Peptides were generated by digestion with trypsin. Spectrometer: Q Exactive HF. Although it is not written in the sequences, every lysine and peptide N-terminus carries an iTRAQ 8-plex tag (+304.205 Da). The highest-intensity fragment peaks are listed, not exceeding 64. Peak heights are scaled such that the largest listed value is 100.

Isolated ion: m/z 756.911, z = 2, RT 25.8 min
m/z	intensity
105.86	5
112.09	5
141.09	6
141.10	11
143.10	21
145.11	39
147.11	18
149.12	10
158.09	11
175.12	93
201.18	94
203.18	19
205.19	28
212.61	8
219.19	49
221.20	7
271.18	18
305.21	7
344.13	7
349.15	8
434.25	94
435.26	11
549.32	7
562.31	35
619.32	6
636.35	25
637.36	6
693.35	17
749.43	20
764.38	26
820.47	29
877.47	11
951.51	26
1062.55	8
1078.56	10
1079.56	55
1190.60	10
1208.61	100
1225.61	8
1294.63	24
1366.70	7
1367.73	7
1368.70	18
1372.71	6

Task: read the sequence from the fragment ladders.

A precursor at m/z 756.911 with charge 2+ means a neutral mass of 1511.807 Da.

Here is the y series, read from the C-terminus and starting from water plus a proton (19.018):
y1 175.12: +156.10 = R
y 549.32: +374.20 = a gap that this step does not resolve
y 636.35: +87.03 = S
y 749.43: +113.08 = L/I
y 820.47: +71.04 = A
y 951.51: +131.04 = M
y 1079.56: +128.05 = Q
The gap from the last y ion to the whole peptide (MH+) is 433.25, which corresponds to E with the terminal +304.21

b series (read from the N-terminus; start 1.007, a proton):
b1 434.25: +433.24 = E with the terminal +304.21
b2 562.31: +128.06 = Q
b3 693.35: +131.04 = M
b4 764.38: +71.03 = A
b5 877.47: +113.09 = L/I
b 1078.56: +201.09 = a mass that would fit N + S
b 1225.61: +147.05 = F
The whole peptide (MH+ - H2O) lies 269.19 above the last b ion, matching a mass that would fit L/I + R

Joining the ladders at b 1078.56 and y 549.32: 114.06 = maybe N, or G + G
Joining the ladders at b 1225.61 and y 175.12: 113.09 = L/I

What the steps support is EQMALS(114.06 Da)FLR; they leave the rest open. Each L may be isoleucine.

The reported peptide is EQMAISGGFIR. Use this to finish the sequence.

GG weighs 114.043, for the gap of 114.06.
Calculated mass 1511.807 Da; observed 1511.807 Da.

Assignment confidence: 0.99
Fragment annotation:
175.12: y1+
549.32: y5+
636.35: y6+
749.43: y7+
820.47: y8+
951.51: y9+
1079.56: y10+
434.25: b1+
562.31: b2+
693.35: b3+
764.38: b4+
877.47: b5+
1078.56: b8+
1225.61: b9+
158.09: y1-NH3+
271.18: y2-NH3+
619.32: y6-NH3+
1062.55: y10-NH3+
1208.61: b9-NH3+
112.09: immonium R-NH3
305.21: whole tag